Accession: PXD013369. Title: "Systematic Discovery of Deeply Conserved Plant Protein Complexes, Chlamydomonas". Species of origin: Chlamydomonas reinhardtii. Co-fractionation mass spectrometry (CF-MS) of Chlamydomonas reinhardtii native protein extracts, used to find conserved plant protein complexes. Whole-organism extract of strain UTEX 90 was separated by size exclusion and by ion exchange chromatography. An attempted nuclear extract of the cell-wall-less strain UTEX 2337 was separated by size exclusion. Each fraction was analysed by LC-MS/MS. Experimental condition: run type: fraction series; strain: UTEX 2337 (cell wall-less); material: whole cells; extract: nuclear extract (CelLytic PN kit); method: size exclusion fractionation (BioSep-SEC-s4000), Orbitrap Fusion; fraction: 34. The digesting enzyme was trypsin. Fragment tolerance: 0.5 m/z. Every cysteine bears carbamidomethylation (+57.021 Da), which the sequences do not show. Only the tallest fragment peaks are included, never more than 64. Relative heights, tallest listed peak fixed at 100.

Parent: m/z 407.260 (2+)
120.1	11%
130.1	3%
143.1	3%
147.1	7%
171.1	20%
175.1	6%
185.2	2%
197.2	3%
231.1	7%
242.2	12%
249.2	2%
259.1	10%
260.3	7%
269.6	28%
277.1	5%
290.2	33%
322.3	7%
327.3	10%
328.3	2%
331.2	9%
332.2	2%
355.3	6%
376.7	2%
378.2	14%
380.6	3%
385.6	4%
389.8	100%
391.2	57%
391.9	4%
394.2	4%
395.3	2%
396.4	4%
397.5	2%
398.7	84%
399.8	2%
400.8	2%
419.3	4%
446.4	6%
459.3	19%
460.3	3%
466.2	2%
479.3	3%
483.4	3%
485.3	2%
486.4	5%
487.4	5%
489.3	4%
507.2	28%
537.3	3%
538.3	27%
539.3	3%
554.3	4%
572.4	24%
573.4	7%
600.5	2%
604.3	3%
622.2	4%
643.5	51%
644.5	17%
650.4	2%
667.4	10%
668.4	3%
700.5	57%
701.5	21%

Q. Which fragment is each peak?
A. 147.1 = y1, 331.2 = y3, 459.3 = y4, 572.4 = y5, 643.5 = y6, 700.5 = y7, 171.1 = b2, 242.2 = b3, 355.3 = b4, 483.4 = b5, 554.3 = b6, 667.4 = b7, 130.1 = y1-17, 466.2 = b5-17, 537.3 = b6-17, 650.4 = b7-17, 143.1 = a2, 327.3 = a4, 398.7 = p-18^2, 460.3 = y4+i, 573.4 = y5+i, 644.5 = y6+i, 668.4 = b7+i, 701.5 = y7+i

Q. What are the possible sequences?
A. LGALQALK
Posterior probability: 0.99
Lower-ranked matches: none close

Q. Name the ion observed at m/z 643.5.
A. The peak at m/z 643.5 comes from y6, that is, the last 6 residues (ALQALK), charge 1+.

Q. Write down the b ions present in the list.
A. b2, b3, b4, b5, b6 and b7.

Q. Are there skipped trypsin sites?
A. No.